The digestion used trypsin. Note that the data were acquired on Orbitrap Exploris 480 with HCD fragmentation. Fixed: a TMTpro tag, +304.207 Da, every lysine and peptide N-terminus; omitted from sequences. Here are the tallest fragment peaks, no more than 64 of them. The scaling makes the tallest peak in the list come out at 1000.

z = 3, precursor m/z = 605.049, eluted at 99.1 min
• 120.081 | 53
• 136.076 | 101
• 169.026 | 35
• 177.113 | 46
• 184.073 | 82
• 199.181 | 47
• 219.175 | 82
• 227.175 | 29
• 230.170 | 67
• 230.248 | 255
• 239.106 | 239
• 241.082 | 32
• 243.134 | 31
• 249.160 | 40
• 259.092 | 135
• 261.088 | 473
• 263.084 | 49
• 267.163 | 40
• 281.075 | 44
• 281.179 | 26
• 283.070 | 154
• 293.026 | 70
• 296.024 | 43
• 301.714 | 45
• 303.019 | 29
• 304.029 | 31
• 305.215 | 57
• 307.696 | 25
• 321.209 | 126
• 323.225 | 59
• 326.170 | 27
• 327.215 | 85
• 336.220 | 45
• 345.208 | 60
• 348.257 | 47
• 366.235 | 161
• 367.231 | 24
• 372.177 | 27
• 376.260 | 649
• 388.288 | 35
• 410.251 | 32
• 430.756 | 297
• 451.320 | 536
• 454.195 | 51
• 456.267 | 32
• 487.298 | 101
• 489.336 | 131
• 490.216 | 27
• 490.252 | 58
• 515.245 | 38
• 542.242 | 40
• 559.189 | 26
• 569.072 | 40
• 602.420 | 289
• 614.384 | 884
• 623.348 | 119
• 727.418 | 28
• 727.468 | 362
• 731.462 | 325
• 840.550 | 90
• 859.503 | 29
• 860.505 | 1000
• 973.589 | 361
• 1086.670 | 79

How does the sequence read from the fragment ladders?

The neutral mass calculated from the precursor m/z 605.049 and charge 3+ is 1812.125 Da.

y ladder, starting at 19.018 for water plus a proton, read from the C-terminus:
y1 451.320: +432.302 = K(+304.21)
y2 614.384: +163.064 = Y
y3 727.468: +113.084 = L/I
y4 840.550: +113.082 = L/I
Beyond the last y ion, up to the whole peptide (MH+): 972.58 = residues left unassigned

b series, N-terminal residue first, counted from a proton (1.007):
b2 489.336: +488.329 = possibly A + L/I, after taking off the terminal +304.21
b3 602.420: +113.084 = L/I
b4 731.462: +129.042 = E
b5 860.505: +129.043 = E
b6 973.589: +113.084 = L/I
b7 1086.670: +113.081 = L/I
Final b -> MH+ less water: 708.45 = residues left unassigned

Sequence with mass gaps: <488.329>LEELLLYK. I and L are not distinguished.

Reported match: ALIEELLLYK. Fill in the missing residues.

(tmtpro)-AL accounts for the 488.329 gap (calc. 488.328).
The peptide's calculated mass is 1812.126 Da.

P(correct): 0.99
What each peak is:
immonium Y: 136.076
internal LI-CO: 199.181
internal LI: 227.175
internal EE-H2O: 241.082
internal IE: 243.134
internal EE: 259.092
cleaved tag: 305.215
y2^2: 307.696
a1: 348.257
internal IEE: 372.177
y1: 451.320
b2: 489.336
b3: 602.420
y2: 614.384
y3: 727.468
b4: 731.462
y4: 840.550
b5: 860.505
b6: 973.589
b7: 1086.670